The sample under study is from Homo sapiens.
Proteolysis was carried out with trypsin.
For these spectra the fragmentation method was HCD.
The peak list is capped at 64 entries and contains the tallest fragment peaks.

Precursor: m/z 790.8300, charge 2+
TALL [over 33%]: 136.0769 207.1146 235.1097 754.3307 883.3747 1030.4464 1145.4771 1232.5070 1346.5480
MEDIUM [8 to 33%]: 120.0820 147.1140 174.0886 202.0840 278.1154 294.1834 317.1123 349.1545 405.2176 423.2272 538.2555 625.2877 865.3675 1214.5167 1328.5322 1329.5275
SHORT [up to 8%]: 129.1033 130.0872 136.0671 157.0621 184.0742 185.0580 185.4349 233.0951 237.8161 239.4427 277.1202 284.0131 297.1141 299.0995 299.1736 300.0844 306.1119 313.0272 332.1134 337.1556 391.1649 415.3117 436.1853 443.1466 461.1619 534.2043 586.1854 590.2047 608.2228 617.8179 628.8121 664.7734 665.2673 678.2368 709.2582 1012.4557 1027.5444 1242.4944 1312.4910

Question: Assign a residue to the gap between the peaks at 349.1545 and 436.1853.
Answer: The two peaks differ by 87.0308; this matches serine (S), residue mass 87.0320.

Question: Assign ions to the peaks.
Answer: imm F = 120.0820, y1-H2O = 129.1033, y1-NH3 = 130.0872, imm Y = 136.0769, y1 = 147.1140, internal NS-CO = 174.0886, internal NS-H2O = 184.0742, internal NS = 202.0840, a2 = 207.1146, b2 = 235.1097, internal FE = 277.1202, internal YN = 278.1154, y2 = 294.1834, internal NSD-H2O = 299.0995, internal NSD = 317.1123, internal ESD = 332.1134, b3 = 349.1545, y3-H2O = 405.2176, y3 = 423.2272, b4 = 436.1853, y4 = 538.2555, y5 = 625.2877, y11-H2O²⁺ = 664.7734, y11-NH3²⁺ = 665.2673, y6 = 754.3307, y7-H2O = 865.3675, y7 = 883.3747, y8 = 1030.4464, y9 = 1145.4771, y10 = 1232.5070, y11-H2O = 1328.5322, y11-NH3 = 1329.5275, y11 = 1346.5480

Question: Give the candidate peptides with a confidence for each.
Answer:
1) AYNSDFEESDEFK (99%)

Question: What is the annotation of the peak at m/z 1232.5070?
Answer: m/z 1232.5070 is due to y10, that is, the last 10 residues (SDFEESDEFK), charge 1+.

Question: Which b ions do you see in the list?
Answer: b2, b3 and b4.

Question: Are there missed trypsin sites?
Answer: There are none.

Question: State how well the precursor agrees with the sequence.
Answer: The calculated m/z equals 790.8230; accordingly, the error equals +8.9 ppm.